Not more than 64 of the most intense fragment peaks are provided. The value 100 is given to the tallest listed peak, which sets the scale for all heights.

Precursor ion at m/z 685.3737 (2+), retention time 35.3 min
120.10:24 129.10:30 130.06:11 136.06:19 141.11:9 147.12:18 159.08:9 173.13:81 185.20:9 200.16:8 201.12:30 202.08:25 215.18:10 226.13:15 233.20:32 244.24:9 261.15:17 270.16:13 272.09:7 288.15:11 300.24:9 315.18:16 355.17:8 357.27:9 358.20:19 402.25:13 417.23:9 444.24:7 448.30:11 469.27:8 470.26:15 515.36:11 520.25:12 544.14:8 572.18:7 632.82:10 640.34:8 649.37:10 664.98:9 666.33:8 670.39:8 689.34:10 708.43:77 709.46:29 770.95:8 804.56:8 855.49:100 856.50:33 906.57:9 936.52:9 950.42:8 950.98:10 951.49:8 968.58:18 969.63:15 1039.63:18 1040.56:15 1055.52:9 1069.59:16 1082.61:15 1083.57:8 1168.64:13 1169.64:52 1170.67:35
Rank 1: SISNIFPYSTIK
Match confidence: 0.99
Chemical formula: C64H100N14O19 | Theoretical neutral mass: 1368.7289 Da | Intensity explained: 58% | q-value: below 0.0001 | Taxon: Nitrosopumilus maritimus
Fragment matches: 855.49: y7, 173.13: a2, 708.43: y6, 1169.64: y10, 1170.67: y10 isotope, 856.50: y7 isotope, 129.10: y1-H2O, 201.12: b2, 709.46: y6 isotope, 120.10: immonium F, 136.06: immonium Y, 968.58: y8, 147.12: y1, 1082.61: y9, 402.25: b4, 270.16: b3-H2O, 515.36: b5, 288.15: b3, 448.30: y4, 1083.57: y9 isotope, 951.49: y8-NH3, 355.17: y6 2+, 950.42: y8-H2O

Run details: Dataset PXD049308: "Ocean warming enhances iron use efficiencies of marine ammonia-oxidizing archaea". The sample under study is from Nitrosopumilus maritimus SCM1. Conditions of this sample: strain: SCM1; material: whole cells; medium: trace metal clean medium with 1 mM ammonia. The protein sample was treated with trypsin for digestion. The instrument used was Orbitrap Fusion. Fragment tolerance: 0.5 m/z.